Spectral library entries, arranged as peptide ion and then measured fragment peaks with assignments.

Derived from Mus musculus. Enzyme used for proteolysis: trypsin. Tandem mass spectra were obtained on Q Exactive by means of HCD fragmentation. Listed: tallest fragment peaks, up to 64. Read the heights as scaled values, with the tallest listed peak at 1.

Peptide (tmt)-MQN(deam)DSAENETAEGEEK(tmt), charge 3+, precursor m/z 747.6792
102.055; 0.544 = immonium E
138.054; 0.084
145.097; 0.146 = internal TA-CO
155.081; 0.068 = internal TA-H2O
159.076; 0.079 = internal SA
173.092; 0.257 = internal TA
175.118; 0.100
176.159; 0.094
187.071; 0.092 = internal EG
195.076; 0.076
201.086; 0.224 = internal AE
213.086; 0.119
216.097; 0.079 = internal QN(deam)-CO
226.082; 0.369
230.170; 0.974 = cleaved tag
244.092; 0.281 = internal QN(deam)
248.180; 0.216
304.161; 0.277
310.102; 0.090
327.129; 0.177
330.233; 0.063
358.228; 0.138
361.210; 0.227 = b1+
376.275; 0.799 = y1+
394.675; 0.069
403.124; 0.064
430.193; 0.072
439.145; 0.067
487.306; 0.110 = y2-H2O+
489.268; 0.318 = b2+
505.317; 0.669 = y2+
507.278; 0.077
530.348; 0.098
560.359; 0.202
604.294; 0.402 = b3+
625.262; 0.144
634.359; 0.218 = y3+
647.389; 0.094
691.380; 1.000 = y4+
716.341; 0.354
719.321; 0.520 = b4+
734.332; 0.081
738.899; 0.090
788.342; 0.180 = b5-H2O+
802.412; 0.152 = y5-H2O+
806.352; 0.407 = b5+
820.423; 0.430 = y5+
848.419; 0.084
849.394; 0.186 = a6+
859.378; 0.099 = b6-H2O+
877.390; 0.574 = b6+
891.459; 0.261 = y6+
935.449; 0.108
948.534; 0.070
978.438; 0.135 = a7+
992.507; 0.145 = y7+
1006.432; 0.581 = b7+
1120.473; 0.196 = b8+
1128.525; 0.102
1137.583; 0.079
1249.518; 0.082 = b9+
1336.678; 0.124
1337.676; 0.207
1339.688; 0.120
Chance of being right: 98%

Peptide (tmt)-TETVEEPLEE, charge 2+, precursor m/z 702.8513
102.055; 0.468 = immonium E
110.071; 0.398
114.866; 0.083
116.071; 0.087
120.081; 0.117
136.076; 0.107
136.678; 0.090
148.060; 0.174 = y1+
165.397; 0.103
171.076; 0.096
173.149; 0.081
175.119; 0.149
183.149; 0.749
188.159; 0.092
195.076; 0.089
203.657; 0.100
204.153; 0.095
204.228; 0.082
211.144; 0.467
213.087; 0.091
230.170; 1.000 = cleaved tag
241.082; 0.419
243.134; 0.153
248.181; 0.375
257.806; 0.107
258.107; 0.088
258.317; 0.080
258.408; 0.094
259.092; 0.684 = y2-H2O+
331.218; 0.125 = b1+
336.682; 0.121
337.129; 0.086
337.421; 0.101
337.577; 0.128
340.187; 0.220 = internal EPL
376.275; 0.429
458.144; 0.119
458.391; 0.107
459.103; 0.100
459.354; 0.109
459.570; 0.100
460.260; 0.169 = b2+
487.238; 0.110 = y4+
505.318; 0.151
506.321; 0.194
561.307; 0.438 = b3+
605.389; 0.099
632.382; 0.111 = a4+
642.365; 0.083 = b4-H2O+
659.553; 0.091
660.378; 0.503 = b4+
661.206; 0.086
661.580; 0.146
662.019; 0.088
761.421; 0.197 = a5+
772.249; 0.099
789.418; 0.932 = b5+
890.465; 0.220 = a6+
918.460; 0.998 = b6+
1015.512; 0.111 = b7+
1030.850; 0.149
1031.684; 0.120
1033.258; 0.158
1034.104; 0.129
Chance of being right: 99%